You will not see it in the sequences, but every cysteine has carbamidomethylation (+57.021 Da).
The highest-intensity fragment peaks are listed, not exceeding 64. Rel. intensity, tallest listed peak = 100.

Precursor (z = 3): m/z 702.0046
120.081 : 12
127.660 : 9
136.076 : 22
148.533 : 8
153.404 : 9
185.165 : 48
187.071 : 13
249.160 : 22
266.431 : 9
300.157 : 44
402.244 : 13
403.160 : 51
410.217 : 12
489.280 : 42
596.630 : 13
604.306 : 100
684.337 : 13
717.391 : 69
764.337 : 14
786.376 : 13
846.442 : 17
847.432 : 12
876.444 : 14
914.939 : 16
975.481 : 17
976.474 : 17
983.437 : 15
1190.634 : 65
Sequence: YIPPGWEGASAEELN[+0.9840]SLNR
Confidence in the match: 90%
Chemical formula: C93H138N24O32
Backbone bonds with an ion: 6 of 18
Protein: Pyridoxal-dependent decarboxylase domain-containing protein 1 (LOC113494790, A0A7E5VL92)
Taxon: Trichoplusia ni
Residues whose order the peaks leave open: Y1-A11, L17-R19
Peaks accounted for: 136.076 (imm Y), 187.071 (int. EG), 249.160 (a2+), 402.244 (y3+), 489.280 (y4+), 604.306 (y5+), 717.391 (y6+), 846.442 (y7+), 975.481 (y8+)

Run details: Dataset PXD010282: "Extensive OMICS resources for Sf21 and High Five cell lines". Organisms in this study: Spodoptera frugiperda and Trichoplusia ni. Experimental condition: strain: High Five; material: cells; extract: tryptic peptides, high pH reversed-phase prefractionated; method: MaxQuant Andromeda peak list, HCD FTMS. Proteins were digested with trypsin. Processing: isotope clusters collapsed and converted to charge 1; other peaks left as measured.